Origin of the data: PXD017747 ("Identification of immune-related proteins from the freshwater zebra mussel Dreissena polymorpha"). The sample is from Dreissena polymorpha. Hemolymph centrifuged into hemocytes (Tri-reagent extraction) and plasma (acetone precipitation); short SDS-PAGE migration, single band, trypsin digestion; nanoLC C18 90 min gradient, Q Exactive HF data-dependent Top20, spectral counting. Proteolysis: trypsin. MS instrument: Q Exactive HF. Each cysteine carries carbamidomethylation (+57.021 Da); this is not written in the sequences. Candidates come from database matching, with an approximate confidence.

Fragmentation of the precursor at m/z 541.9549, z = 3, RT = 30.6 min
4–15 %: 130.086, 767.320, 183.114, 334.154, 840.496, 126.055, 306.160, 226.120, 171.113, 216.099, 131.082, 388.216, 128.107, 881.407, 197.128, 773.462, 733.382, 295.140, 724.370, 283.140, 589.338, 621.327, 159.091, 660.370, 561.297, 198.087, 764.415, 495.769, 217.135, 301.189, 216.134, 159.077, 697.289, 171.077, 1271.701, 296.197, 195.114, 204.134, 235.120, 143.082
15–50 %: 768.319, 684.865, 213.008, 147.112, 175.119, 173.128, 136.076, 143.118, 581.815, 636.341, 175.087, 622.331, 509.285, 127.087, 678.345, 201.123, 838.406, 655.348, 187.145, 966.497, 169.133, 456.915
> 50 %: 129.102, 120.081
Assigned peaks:
  175.119 y1 +R
  561.297 y4 +EKE
  724.370 y5 +Y
  838.406 y6 +N
  966.497 y7 +K
  581.815 y9 2+ +PV
  655.348 y10 2+ +F
  216.099 b2 +NT
  198.087 b2-H2O
  120.081 F immonium
  136.076 Y immonium
ID: NTVFPVKNYEKER
Confidence in the match: very strong, 99%
Modifications: none | Monoisotopic mass: 1622.8417 Da | Matched intensity: 24% | Cleavages seen: 8 of 12 | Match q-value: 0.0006 | Protein match: Uncharacterized protein (DPMN_152213, A0A9D4FJZ9)